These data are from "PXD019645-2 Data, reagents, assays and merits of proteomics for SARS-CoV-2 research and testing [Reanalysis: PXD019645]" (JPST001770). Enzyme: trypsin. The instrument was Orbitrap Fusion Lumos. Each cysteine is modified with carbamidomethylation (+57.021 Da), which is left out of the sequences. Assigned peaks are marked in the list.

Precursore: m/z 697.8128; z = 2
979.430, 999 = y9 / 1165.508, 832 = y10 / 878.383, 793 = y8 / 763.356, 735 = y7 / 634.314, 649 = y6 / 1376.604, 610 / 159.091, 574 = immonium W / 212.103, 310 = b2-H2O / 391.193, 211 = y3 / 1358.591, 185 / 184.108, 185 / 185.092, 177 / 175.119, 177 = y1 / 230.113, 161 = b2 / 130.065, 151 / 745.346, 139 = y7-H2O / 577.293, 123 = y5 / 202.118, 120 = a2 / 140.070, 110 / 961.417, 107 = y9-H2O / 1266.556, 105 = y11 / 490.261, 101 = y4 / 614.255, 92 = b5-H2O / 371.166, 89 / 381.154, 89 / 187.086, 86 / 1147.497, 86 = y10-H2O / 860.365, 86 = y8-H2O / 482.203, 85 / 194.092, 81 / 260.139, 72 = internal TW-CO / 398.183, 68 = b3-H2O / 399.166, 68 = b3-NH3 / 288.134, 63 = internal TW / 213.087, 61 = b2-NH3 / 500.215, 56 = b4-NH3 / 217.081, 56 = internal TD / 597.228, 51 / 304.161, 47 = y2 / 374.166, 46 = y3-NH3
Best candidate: QTWTDEGSVSER
Reliability: near certain, 99%
Not ruled out: none
PTMs: none; Elemental formula: C57H87N17O24; Calculated mass: 1393.6110 Da; Explained intensity: 78%; Cleavages seen: 11 of 11; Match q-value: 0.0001; Measured neutral mass: 1393.611 Da; Order not fixed by the main ion series: none